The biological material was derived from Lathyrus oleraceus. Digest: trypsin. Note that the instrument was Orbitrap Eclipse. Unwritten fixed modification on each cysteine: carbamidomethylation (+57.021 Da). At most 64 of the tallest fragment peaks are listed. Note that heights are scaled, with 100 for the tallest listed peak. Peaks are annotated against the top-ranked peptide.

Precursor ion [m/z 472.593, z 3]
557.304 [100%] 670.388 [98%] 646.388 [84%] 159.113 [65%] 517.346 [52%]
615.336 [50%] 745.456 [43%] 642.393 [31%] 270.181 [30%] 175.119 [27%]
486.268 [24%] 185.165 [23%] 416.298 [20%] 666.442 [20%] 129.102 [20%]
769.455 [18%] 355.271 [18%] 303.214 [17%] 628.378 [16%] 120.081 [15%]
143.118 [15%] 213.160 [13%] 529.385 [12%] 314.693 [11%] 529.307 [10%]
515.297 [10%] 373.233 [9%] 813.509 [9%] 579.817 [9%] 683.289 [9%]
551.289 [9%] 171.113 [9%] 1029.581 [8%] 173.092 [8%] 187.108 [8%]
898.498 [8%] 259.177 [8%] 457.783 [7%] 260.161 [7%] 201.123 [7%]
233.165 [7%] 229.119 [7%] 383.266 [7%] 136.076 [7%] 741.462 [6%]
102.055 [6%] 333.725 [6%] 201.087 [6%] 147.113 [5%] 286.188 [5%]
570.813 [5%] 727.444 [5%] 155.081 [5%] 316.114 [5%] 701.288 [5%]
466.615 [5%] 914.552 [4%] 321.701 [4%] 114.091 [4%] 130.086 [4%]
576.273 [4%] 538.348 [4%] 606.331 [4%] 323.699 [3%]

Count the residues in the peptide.
12 residues in total.

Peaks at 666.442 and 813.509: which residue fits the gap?
Between the peaks lies a gap of 147.067, matching phenylalanine (F), for which the residue mass is 147.068.

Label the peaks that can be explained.
m/z 147.113: y1 +K
m/z 303.214: y2 +R
m/z 416.298: y3 +I
m/z 529.385: y4 +I
m/z 666.442: y5 +H
m/z 333.725: y5²⁺
m/z 813.509: y6 +F
m/z 914.552: y7 +T
m/z 457.783: y7²⁺
m/z 1029.581: y8 +D
m/z 515.297: y8²⁺
m/z 579.817: y9²⁺ +E
m/z 615.336: y10²⁺ +A
m/z 187.108: b2 +SV
m/z 129.102: y1-H2O
m/z 130.086: y1-NH3
m/z 286.188: y2-NH3
m/z 570.813: y9-H2O²⁺
m/z 606.331: y10-H2O²⁺
m/z 159.113: a2
m/z 316.114: internal AED
m/z 102.055: imm(E)
m/z 120.081: imm(F)

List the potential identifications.
SVAEDTFHIIRK (confident)

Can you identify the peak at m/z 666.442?
The peak at m/z 666.442 is y5: the last 5 residues (HIIRK), charge 1+.

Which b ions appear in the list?
b2.

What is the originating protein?
Outer envelope pore protein 16, chloroplastic (OEP16, Q41050, Pisum sativum), residues 44 to 55 (other genes whose proteins hold it: 1).

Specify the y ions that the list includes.
y1, y2, y3, y4, y5, y6, y7, y8, y9 and y10.